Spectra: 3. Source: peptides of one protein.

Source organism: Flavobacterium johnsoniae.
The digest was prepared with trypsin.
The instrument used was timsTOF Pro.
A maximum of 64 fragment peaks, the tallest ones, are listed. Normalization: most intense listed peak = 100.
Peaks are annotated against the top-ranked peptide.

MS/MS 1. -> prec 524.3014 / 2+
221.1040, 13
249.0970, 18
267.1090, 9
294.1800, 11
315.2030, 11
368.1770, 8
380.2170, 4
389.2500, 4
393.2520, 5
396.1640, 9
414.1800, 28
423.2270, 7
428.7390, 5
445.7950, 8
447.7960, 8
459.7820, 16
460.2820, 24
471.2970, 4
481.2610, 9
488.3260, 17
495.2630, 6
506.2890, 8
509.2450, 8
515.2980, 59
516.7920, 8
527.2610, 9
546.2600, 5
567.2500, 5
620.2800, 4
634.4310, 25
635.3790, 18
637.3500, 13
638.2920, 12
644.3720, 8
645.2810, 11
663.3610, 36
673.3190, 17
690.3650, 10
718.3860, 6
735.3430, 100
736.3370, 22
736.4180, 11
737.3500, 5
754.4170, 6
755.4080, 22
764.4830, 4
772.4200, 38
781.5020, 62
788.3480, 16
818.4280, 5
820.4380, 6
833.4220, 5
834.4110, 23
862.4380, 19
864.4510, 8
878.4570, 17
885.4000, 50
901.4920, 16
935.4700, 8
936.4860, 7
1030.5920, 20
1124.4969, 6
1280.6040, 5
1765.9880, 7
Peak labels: b2-H2O+ 249.0970, b2+ 267.1090, y2+ 294.1800, y3+ 393.2520, b3-H2O+ 396.1640, b3+ 414.1800, y7++ 459.7820, int FLKV 488.3260, b4-H2O+ 509.2450, parent-H2O++ 515.2980, b4+ 527.2610, y5+ 634.4310, b5-H2O+ 637.3500, b6-H2O+ 736.4180, b6+ 754.4170, y6-NH3+ 764.4830, y6+ 781.5020, b7+ 901.4920
Shortlist:
#1 EHFLKVFK, confident

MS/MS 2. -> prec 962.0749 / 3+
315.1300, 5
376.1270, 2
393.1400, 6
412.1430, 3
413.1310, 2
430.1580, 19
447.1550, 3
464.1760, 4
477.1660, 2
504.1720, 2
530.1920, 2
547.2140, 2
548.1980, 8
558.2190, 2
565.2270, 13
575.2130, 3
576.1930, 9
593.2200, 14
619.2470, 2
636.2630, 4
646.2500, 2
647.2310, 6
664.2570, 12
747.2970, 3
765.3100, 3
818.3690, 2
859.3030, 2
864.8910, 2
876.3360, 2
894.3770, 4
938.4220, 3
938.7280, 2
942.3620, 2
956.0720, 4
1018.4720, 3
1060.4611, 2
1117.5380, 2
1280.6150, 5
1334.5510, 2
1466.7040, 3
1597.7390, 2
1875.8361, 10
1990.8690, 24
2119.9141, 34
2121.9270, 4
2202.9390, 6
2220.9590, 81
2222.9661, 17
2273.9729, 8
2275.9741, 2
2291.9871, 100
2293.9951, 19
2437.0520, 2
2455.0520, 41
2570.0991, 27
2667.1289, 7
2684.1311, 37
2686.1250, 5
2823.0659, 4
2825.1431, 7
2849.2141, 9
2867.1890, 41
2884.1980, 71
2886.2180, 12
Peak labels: b3+ 315.1300, int NDY 393.1400, b4-H2O+ 412.1430, b4-NH3+ 413.1310, b4+ 430.1580, int NDYA 464.1760, a5+ 565.2270, b5-H2O+ 575.2130, b5-NH3+ 576.1930, b5+ 593.2200, a6+ 636.2630, b6-H2O+ 646.2500, b6-NH3+ 647.2310, b6+ 664.2570, b7-H2O+ 747.2970, b7+ 765.3100, y13++ 864.8910, b8-H2O+ 876.3360, y14++ 938.4220, parent-H2O+++ 956.0720, y8+ 1018.4720, y16++ 1060.4611, y9+ 1117.5380, y10+ 1280.6150, y11+ 1466.7040, y12+ 1597.7390, y14+ 1875.8361, y15+ 1990.8690, y16+ 2119.9141, y17-H2O+ 2202.9390, y17+ 2220.9590, y18-H2O+ 2273.9729, y18+ 2291.9871, y19-H2O+ 2437.0520, y19+ 2455.0520, y20+ 2570.0991, y21-NH3+ 2667.1289, y21+ 2684.1311, parent+ 2884.1980
Shortlist:
#1 AENDYATEDFMMWYVAEQREEEK, confident

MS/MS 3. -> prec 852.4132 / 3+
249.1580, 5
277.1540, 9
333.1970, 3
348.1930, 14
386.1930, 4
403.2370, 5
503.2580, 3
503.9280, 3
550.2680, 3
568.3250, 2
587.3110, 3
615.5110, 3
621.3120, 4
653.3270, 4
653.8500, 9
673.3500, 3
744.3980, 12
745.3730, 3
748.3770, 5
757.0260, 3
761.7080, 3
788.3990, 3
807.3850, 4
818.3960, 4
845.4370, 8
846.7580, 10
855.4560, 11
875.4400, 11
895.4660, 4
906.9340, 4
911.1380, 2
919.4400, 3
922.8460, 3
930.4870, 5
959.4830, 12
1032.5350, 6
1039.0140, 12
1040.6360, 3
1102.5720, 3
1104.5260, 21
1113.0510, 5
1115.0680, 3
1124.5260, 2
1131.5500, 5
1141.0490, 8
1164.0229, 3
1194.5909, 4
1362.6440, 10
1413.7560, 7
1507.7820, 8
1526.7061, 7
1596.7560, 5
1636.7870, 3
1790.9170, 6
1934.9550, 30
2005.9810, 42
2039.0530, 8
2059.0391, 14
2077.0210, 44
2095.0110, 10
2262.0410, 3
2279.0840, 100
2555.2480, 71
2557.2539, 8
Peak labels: a2+ 249.1580, b2+ 277.1540, b3+ 348.1930, b5+ 550.2680, b6+ 621.3120, b11++ 653.3270, y5+ 673.3500, y6+ 744.3980, b7+ 807.3850, y14++ 818.3960, y7+ 845.4370, parent-NH3+++ 846.7580, y8+ 959.4830, y18++ 1039.0140, y19++ 1104.5260, y20-NH3++ 1131.5500, b12+ 1362.6440, b14+ 1596.7560, y16+ 1934.9550, y17+ 2005.9810, y18-H2O+ 2059.0391, y18+ 2077.0210, y20-NH3+ 2262.0410, y20+ 2279.0840, parent+ 2555.2480
Shortlist:
#1 YLAMAAWLDRNGYANTASYLYK, confident

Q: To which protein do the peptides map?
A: Ferritin (SAMN05444388_109126, A0A1M5S586).

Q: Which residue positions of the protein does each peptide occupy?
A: YLAMAAWLDRNGYANTASYLYK (33-54), EHFLKVFK (61-68), AENDYATEDFMMWYVAEQREEEK (119-141).

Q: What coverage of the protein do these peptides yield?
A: Sequence coverage: 53/172 residues, 31%.